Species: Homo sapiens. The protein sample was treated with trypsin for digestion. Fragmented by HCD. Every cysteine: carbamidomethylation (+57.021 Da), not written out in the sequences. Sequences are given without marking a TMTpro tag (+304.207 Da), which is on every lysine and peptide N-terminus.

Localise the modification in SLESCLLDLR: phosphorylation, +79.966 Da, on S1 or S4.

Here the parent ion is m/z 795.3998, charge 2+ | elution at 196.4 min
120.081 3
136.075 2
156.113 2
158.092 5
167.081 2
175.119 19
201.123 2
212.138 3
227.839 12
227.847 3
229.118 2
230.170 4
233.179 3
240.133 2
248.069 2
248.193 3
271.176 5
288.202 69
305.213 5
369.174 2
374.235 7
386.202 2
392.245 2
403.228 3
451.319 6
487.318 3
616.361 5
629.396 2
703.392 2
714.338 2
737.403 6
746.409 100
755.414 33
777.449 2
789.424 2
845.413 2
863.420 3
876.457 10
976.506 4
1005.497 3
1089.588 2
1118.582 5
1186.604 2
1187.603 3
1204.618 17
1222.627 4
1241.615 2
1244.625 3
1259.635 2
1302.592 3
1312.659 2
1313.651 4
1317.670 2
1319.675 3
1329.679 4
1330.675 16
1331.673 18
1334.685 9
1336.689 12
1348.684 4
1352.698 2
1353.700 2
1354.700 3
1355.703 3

What is seen for y7 at 876.457, y8 at 1005.497 and y9 at 1118.582 fits S1 and does not fit S4. S1 is the site: S(ph)LESCLLDLR.

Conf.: 99%
Fragment annotation: 175.12 = y1 +R; 288.20 = y2 +L; 403.23 = y3 +D; 629.40 = y5 +LL; 789.42 = y6 +C; 876.46 = y7 +S; 1005.50 = y8 +E; 1118.58 = y9 +L; 714.34 = b3 +S(ph)LE; 1302.59 = b8; 158.09 = y1-17; 271.18 = y2-17; 386.20 = y3-17; 487.32 = b2-98; 616.36 = b3-98; 703.39 = b4-98; 863.42 = b5-98; 976.51 = b6-98; 1089.59 = b7-98; 1204.62 = b8-98; 746.41 = p-98(2+); 201.12 = LD-28 internal; 229.12 = LD internal; 248.07 = SC internal; 305.21 = whole tag